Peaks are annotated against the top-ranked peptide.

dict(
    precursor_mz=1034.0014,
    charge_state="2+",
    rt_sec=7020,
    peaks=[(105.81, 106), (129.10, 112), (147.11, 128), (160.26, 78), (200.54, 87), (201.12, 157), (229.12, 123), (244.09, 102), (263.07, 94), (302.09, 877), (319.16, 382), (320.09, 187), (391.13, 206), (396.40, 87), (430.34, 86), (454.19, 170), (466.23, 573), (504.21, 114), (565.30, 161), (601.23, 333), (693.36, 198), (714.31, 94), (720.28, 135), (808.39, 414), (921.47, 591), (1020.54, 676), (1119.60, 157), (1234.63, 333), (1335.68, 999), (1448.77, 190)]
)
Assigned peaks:
| m/z | ion |
|---|---|
| 1335.68 | y12 |
| 1020.54 | y9 |
| 921.47 | y8 |
| 466.23 | y4 |
| 808.39 | y7 |
| 319.16 | y3 |
| 1234.63 | y11 |
| 601.23 | b6-H2O |
| 391.13 | AGDM[Oxidation] internal |
| 1448.77 | y13 |
| 320.09 | GDM[Oxidation] internal |
| 454.19 | b5-H2O |
| 565.30 | y5 |
| 201.12 | a2 |
| 1119.60 | y10 |
| 147.11 | y1 |
| 229.12 | b2 |
| 129.10 | y1-H2O |
| 244.09 | DQ internal |
| 263.07 | DM[Oxidation] internal |
| 714.31 | b7-H2O |
Candidates:
1) EVAGDM[Oxidation]ITDVVLDQVFGDK	0.99
Mass error: +0.2 ppm; Cleavages seen: 12 of 18; Measured neutral mass: 2065.988 Da

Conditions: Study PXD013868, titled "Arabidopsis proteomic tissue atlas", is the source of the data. Taxonomy: Arabidopsis thaliana. Sample conditions: strain: Columbia-0; genotype: wild type. The protease used was trypsin. Instrument: Q Exactive HF; fragmentation: HCD.